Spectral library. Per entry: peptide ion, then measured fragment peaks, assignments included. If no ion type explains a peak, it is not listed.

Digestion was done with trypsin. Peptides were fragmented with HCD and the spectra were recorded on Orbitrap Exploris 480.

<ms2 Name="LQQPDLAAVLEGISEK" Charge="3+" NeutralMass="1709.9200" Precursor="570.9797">
<mass>101.071 102.055 129.102 130.086 147.113 242.150 363.186 370.204 533.291 582.287 644.332 662.334 695.377 726.396 766.407 775.419 819.429 837.442 874.487 918.495 945.526 1031.583</mass>
<int>0.127 0.153 0.328 0.198 0.364 0.186 0.346 0.131 0.556 0.135 0.107 0.810 0.348 0.121 0.363 1.000 0.114 0.453 0.260 0.160 0.211 0.165</int>
<annotation>"Q immonium" "E immonium" "y1-H2O" "y1-NH3" "y1" "b2" "y3" "b3" "y5" "b5" "y6-H2O" "y6" "b6" "y14-H2O++" "b7" "y7" "b8-H2O" "b8" "y8" "b9-H2O" "y9" "b10-H2O"</annotation>
</ms2>
Posterior probability: 0.99

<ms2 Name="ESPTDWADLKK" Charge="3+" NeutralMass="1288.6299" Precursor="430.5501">
<mass>102.055 129.102 130.086 147.112 157.097 159.091 171.112 185.092 189.087 194.649 199.071 199.107 217.081 242.187 257.196 274.119 275.207 296.123 302.113 314.133 358.524 380.722 388.291 488.759 503.317 537.284 574.354 686.277 760.432 875.461 976.506</mass>
<int>0.290 1.000 0.230 0.532 0.071 0.501 0.506 0.078 0.631 0.234 0.939 0.342 0.381 0.139 0.087 0.111 0.262 0.229 0.091 0.490 0.116 0.084 0.351 0.189 0.640 0.420 0.525 0.305 0.472 0.513 0.407</int>
<annotation>"a1" "y1-H2O" "y1-NH3" "y1" "internal-SP-CO" "W immonium" "internal-PT-CO" "internal-SP" "a2" "y3++" "b2-H2O" "internal-PT" "b2" "internal-LK" "y2-H2O" "internal-DW-CO" "y2" "b3-H2O" "internal-DW" "b3" "y9+++" "y6++" "y3" "y8++" "y4" "y9++" "y5" "internal-PTDWAD" "y6" "y7" "y8"</annotation>
</ms2>
Posterior probability: 0.99